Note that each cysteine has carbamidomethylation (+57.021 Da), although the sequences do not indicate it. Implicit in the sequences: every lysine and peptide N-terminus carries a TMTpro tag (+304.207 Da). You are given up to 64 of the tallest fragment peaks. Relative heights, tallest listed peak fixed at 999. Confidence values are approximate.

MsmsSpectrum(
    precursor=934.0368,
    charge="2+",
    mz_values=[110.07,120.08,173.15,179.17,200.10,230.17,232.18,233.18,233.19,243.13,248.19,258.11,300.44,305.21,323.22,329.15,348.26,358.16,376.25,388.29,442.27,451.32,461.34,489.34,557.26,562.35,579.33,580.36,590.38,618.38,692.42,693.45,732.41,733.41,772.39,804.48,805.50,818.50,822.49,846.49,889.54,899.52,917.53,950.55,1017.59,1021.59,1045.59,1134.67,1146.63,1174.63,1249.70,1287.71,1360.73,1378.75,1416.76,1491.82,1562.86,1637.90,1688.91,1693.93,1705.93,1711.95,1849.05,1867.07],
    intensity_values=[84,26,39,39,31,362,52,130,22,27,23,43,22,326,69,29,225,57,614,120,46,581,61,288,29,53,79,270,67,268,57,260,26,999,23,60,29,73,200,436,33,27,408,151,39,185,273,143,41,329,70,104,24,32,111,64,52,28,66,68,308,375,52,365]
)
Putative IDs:
  ALEDLAQELEK | confident
Monoisotopic mass: 1866.0595 Da
Intensity explained: 77%
Backbone bonds with an ion: 10 of 10
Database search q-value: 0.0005
Source protein: Spectrin beta chain, erythrocytic (SPTB, P11277)
Location: 480-490
Species: Homo sapiens
Peak annotations:
- AQ internal, 200.10
- LE internal, 243.13
- QE internal, 258.11
- tag ion, 305.21
- AQE internal, 329.15
- a1, 348.26
- LED internal, 358.16
- b1, 376.25
- y1, 451.32
- a2, 461.34
- b2, 489.34
- y2-18, 562.35
- y2, 580.36
- a3, 590.38
- b3, 618.38
- y3, 693.45
- b4, 733.41
- y4-18, 804.48
- a5, 818.50
- y4, 822.49
- b5, 846.49
- a6, 889.54
- b6-18, 899.52
- b6, 917.53
- y5, 950.55
- a7, 1017.59
- y6, 1021.59
- b7, 1045.59
- y7, 1134.67
- a8, 1146.63
- b8, 1174.63
- y8, 1249.70
- b9, 1287.71
- y9-18, 1360.73
- y9, 1378.75
- b10, 1416.76
- y10, 1491.82
- precursor, 1867.07

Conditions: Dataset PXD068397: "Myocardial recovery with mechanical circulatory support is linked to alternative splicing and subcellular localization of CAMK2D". Organism: Homo sapiens. The protease used was trypsin. Acquisition was done on Q Exactive HF-X. The software merged each recognised isotope cluster into one peak at charge 1.